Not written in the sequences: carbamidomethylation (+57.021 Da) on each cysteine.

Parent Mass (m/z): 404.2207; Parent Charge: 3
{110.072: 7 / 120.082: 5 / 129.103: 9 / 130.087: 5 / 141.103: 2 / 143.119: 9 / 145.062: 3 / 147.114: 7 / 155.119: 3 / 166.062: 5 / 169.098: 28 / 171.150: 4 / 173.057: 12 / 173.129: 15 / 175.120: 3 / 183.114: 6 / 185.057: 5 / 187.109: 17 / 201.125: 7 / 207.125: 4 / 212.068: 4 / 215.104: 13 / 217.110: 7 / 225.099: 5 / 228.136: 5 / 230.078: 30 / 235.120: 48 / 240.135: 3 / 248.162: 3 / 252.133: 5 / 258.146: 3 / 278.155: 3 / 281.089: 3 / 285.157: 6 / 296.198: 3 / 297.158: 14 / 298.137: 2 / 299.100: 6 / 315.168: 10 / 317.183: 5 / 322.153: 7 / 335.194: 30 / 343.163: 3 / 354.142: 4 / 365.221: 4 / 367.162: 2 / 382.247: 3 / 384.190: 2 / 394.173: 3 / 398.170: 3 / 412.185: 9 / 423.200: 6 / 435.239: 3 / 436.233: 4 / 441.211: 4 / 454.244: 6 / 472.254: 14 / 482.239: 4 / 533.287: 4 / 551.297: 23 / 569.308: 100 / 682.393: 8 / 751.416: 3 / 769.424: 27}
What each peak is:
mz,ion
147.114,y_1
248.162,y_2
335.194,y_3
472.254,y_4
569.308,y_5
285.157,y_5++
682.393,y_6
769.424,y_7
215.104,b_2
129.103,y_1-H2O
130.087,y_1-NH3
317.183,y_3-H2O
454.244,y_4-H2O
551.297,y_5-H2O
751.416,y_7-H2O
187.109,a_2
145.062,DG-CO internal
173.057,DG internal
173.129,LS-CO internal
183.114,LS-H2O internal
201.125,LS internal
207.125,PH-CO internal
225.099,HS internal
228.136,GGL internal
230.078,DGG internal
235.120,PH internal
240.135,GLS-H2O internal
258.146,GLS internal
315.168,GGLS internal
322.153,PHS internal
343.163,DGGL internal
423.200,PHST internal
435.239,SIPH internal
110.072,H immonium
Interpretation: VDGGLSIPHSTK
ID confidence: very strong, 99%
Matched intensity: 74%
Protein: Large ribosomal subunit protein uL18 (RPL5, P46777)
Taxon: Homo sapiens
Order taken from the database: V1-D2, G3-L5

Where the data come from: The origin of the sample is Homo sapiens. Which fragmentation method? HCD.